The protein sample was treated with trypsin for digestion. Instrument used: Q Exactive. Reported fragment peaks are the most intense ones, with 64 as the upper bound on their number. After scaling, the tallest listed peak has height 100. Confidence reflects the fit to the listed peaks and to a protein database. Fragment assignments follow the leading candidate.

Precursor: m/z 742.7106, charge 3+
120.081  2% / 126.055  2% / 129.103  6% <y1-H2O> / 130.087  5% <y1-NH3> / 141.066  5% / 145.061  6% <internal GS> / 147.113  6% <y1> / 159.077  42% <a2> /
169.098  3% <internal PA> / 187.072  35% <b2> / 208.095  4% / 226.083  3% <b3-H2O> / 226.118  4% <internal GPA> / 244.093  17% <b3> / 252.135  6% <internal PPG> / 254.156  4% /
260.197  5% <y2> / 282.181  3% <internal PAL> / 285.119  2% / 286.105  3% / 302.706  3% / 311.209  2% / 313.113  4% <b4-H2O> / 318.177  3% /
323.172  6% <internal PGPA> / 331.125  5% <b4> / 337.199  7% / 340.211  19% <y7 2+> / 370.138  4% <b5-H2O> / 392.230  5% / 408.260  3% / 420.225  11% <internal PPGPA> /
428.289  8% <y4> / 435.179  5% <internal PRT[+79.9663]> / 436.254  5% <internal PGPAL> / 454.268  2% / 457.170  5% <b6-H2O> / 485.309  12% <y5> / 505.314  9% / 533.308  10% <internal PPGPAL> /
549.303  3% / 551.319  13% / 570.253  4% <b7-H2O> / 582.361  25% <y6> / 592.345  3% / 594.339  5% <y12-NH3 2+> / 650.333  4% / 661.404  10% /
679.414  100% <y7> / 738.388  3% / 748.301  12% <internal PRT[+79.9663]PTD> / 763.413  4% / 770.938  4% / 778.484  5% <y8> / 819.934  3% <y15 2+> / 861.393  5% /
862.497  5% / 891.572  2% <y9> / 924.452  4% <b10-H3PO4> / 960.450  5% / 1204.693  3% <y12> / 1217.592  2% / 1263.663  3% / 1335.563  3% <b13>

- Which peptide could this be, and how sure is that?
  1) DAGSGSLPRT[+79.9663]PTDLVPPGPALK, 90%

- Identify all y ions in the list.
  y1, y2, y4, y5, y6, y7, y8, y9, y12 and y15.

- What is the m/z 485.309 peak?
  Peak at m/z 485.309, assigned y5: the last 5 residues (GPALK), charge 1+.

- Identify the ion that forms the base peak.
  For m/z 679.414, the assignment is y7: the last 7 residues (PPGPALK), charge 1+.

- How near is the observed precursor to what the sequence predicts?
  The error is +0.3 ppm relative to the theoretical m/z of 742.7104.